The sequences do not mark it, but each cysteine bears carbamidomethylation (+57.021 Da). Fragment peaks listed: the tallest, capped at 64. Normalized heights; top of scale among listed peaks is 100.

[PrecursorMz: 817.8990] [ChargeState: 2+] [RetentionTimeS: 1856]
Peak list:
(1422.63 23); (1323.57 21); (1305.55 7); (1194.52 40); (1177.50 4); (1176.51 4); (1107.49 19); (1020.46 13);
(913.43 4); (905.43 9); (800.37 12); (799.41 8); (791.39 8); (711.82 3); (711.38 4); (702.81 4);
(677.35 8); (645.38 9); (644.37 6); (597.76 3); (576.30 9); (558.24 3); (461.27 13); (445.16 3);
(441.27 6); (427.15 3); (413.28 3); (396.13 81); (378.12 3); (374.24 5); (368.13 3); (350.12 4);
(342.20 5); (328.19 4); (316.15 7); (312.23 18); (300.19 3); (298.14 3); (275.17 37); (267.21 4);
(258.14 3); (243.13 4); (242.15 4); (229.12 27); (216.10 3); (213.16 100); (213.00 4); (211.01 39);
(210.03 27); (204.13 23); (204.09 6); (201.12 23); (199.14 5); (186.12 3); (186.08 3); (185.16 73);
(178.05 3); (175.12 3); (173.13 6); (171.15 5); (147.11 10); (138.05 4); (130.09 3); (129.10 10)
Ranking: {"IVVESSDNNTDSVAGK": "99%"}
Modified residues: none
Chemical formula: C66H111N19O29
Precursor mass error: +2.4 ppm
Explained intensity: 68%
Cleavages seen: 14 of 15
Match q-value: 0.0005
Specificity: one end was not made by the enzyme
Order not shown by the fragments: I1-V2
Peak assignments: 129.10 y1-H2O, 130.09 y1-NH3, 147.11 y1, 171.15 internal VV-CO, 185.16 a2, 186.12 y2-H2O, 199.14 internal VV, 201.12 internal VE-CO, 204.13 y2, 213.16 b2, 216.10 internal NT, 229.12 internal VE, 258.14 y3-NH3, 275.17 y3, 298.14 internal VES-H2O, 312.23 b3, 316.15 internal VES, 328.19 internal VVE, 374.24 y4, 413.28 a4, 441.27 b4, 461.27 y5, 576.30 y6, 597.76 y12^2, 677.35 y7, 702.81 y14-H2O^2, 711.82 y14^2, 791.39 y8, 905.43 y9, 1020.46 y10, 1107.49 y11, 1176.51 y12-H2O, 1177.50 y12-NH3, 1194.52 y12, 1305.55 y13-H2O, 1323.57 y13, 1422.63 y14

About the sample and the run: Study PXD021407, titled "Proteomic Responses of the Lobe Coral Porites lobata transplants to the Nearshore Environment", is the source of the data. The biological material was derived from Porites lobata. Reciprocal transplant experiment with lobe coral colonies from a polluted nearshore site and a less polluted offshore site, testing whether the populations are locally adapted. Fragments of three colonies per population were back- or cross-transplanted for 30 days (4 origin-by-site treatments) and the coral host proteome was compared. Coral host S9 fraction in 6 M urea, centrifuged to remove zooxanthellae; reduced, alkylated, trypsin-digested; nanoLC C18 (5-35% acetonitrile, 90 min) on Q Exactive, top-20 DDA, triplicate injections, QC every 5th injection. Digestion: trypsin. MS2 spectra: HCD, acquired on Q Exactive.